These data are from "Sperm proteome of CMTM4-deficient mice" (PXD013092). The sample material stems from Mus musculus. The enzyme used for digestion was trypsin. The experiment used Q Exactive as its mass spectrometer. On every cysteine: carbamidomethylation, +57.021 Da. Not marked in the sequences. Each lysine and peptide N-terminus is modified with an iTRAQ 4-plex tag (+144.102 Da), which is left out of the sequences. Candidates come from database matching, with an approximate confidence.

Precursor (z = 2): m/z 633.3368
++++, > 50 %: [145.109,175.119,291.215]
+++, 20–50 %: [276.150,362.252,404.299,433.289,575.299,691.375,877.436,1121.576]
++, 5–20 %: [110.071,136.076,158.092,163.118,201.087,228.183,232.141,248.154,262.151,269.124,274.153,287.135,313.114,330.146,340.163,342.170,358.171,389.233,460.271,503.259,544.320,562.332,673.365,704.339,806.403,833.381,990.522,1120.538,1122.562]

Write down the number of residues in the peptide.
The peptide has 9 residues.

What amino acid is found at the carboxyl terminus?
Residue: lysine (K).

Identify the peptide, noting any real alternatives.
MLADEEAAK
Match confidence: high

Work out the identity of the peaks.
145.109 is intact tag | 201.087 is EA internal | 248.154 is a1 | 276.150 is b1 | 291.215 is y1 | 362.252 is y2 | 389.233 is b2 | 433.289 is y3 | 460.271 is b3 | 544.320 is y4-H2O | 562.332 is y4 | 575.299 is b4 | 673.365 is y5-H2O | 691.375 is y5 | 704.339 is b5 | 806.403 is y6 | 833.381 is b6 | 877.436 is y7 | 990.522 is y8

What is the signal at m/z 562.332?
The peak at m/z 562.332 is assigned to y4, which represents the last 4 residues (EAAK), charge 1+.

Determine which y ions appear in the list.
y1, y2, y3, y4, y5, y6, y7 and y8.

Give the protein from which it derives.
Dynein regulatory complex subunit 2 (Ccdc65, Q8VHI7), residues 28 to 36.